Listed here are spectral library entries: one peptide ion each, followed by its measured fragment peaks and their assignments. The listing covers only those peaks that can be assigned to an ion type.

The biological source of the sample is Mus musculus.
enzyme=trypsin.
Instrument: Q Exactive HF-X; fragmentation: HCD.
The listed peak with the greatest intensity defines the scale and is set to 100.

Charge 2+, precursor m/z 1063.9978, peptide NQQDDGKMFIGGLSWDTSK
147.113;13 [y_1+] 159.091;12 [imm. W] 226.082;20 [b_2-NH3+] 234.145;23 [y_2+] 243.109;48 [b_2+] 335.192;49 [y_3+] 371.167;18 [b_3+] 450.219;37 [y_4+] 486.191;10 [b_4+] 601.221;14 [b_5+]
636.298;23 [y_5+] 723.328;43 [y_6+] 786.341;10 [b_7+] 893.437;21 [y_8+] 899.363;12 [b_8-H2O+] 917.377;21 [b_8+] 934.436;15 [y_17-NH3++] 950.457;100 [y_9+] 998.450;13 [y_18-NH3++] 1055.481;54 [precursor-NH3++]
1177.533;24 [b_10+] 1210.608;39 [y_11+] 1341.655;48 [y_12+] 1526.766;22 [y_14+] 1641.799;13 [y_15+] 1756.823;14 [y_16+]
Certainty: very strong

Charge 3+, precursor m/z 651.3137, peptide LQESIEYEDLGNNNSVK
136.076;100 [imm. Y] 147.113;16 [y_1+] 242.150;28 [b_2+] 371.192;12 [b_3+] 408.141;13 [internal YED] 440.213;13 [b_4-H2O+] 441.199;12 [b_4-NH3+] 561.299;12 [y_5+] 675.341;19 [y_6+] 732.364;100 [y_7+]
845.446;19 [y_8+] 960.474;26 [y_9+]
Certainty: very strong

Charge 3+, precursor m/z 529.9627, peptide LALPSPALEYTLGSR
136.076;100 [imm. Y] 185.128;80 [b_2+] 282.181;21 [internal ALP] 319.172;71 [y_3+] 353.181;33 [internal PSPA] 432.258;51 [y_4+] 505.262;38 [y_9++] 533.304;67 [y_5+] 650.389;33 [b_7+] 696.363;76 [y_6+]
825.408;52 [y_7+] 938.491;20 [y_8+] 1106.579;16 [y_10+]
Certainty: very strong

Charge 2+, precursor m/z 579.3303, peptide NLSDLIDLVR
86.097;100 [imm. L/I] 87.056;4 [a_1+] 175.119;34 [y_1+] 183.113;47 [internal LS-H2O] 200.140;70 [a_2+] 201.123;12 [internal LS] 203.067;10 [internal SD] 210.124;21 [b_2-H2O+] 211.108;14 [b_2-NH3+] 228.135;17 [b_2+]
315.166;4 [b_3+] 316.149;7 [internal LSD] 412.181;11 [b_4-H2O+] 413.166;26 [b_4-NH3+] 502.298;43 [y_4+] 570.323;40 [precursor-H2O++] 615.384;34 [y_5+] 728.468;24 [y_6+] 843.499;11 [y_7+] 930.525;64 [y_8+]
Certainty: very strong